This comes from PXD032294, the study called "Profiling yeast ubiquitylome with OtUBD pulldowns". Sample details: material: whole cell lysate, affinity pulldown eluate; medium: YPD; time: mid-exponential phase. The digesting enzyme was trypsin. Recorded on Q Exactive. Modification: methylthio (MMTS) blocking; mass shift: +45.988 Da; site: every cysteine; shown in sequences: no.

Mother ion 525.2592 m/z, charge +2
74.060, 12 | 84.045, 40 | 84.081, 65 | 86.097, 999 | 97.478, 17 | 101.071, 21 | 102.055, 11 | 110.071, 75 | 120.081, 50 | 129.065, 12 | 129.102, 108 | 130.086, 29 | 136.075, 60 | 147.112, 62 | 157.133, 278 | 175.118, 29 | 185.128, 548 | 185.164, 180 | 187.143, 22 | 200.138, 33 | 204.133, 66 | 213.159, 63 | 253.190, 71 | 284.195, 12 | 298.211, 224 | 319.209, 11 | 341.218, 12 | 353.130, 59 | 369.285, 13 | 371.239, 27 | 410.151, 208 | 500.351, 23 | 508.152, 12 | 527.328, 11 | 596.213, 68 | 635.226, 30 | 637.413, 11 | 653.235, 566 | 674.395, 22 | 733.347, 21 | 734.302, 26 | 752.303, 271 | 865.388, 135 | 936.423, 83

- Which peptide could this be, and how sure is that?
  LAVQLDNCK
Chance of being right: 85%
Not ruled out: LAVLQDNCK (15%)
The order of two neighbouring residues is in doubt.

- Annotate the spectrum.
  - 147.112: y1
- 410.151: y3
- 865.388: y7
- 936.423: y8
- 185.128: b2
- 284.195: b3
- 129.102: y1-H2O
- 130.086: y1-NH3
- 508.152: y4-NH3
- 157.133: a2
- 341.218: internal VQL
- 84.045: Imm-Q-NH3
- 84.081: Imm-K-NH3
- 86.097: Imm-L/I
- 101.071: Imm-Q